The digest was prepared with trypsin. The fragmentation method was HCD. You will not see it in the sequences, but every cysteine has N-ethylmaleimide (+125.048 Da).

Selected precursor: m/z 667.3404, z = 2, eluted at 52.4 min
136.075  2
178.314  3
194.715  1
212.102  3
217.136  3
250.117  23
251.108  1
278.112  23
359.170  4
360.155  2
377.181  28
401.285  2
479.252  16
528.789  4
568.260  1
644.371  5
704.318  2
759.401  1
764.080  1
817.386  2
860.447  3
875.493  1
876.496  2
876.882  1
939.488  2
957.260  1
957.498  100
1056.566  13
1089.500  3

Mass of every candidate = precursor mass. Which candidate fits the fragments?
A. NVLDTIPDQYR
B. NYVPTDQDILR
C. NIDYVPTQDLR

Selected: B, NYVPTDQDILR. The number of matched b and y ions is 0 for A, 10 for B and 0 for C.

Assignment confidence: 0.99
Annotated peaks: 401.285 = y3, 644.371 = y5, 759.401 = y6, 860.447 = y7, 957.498 = y8, 479.252 = y8^2, 1056.566 = y9, 528.789 = y9^2, 278.112 = b2, 377.181 = b3, 939.488 = y8-H2O, 359.170 = b3-H2O, 360.155 = b3-NH3, 250.117 = a2, 136.075 = imm(Y)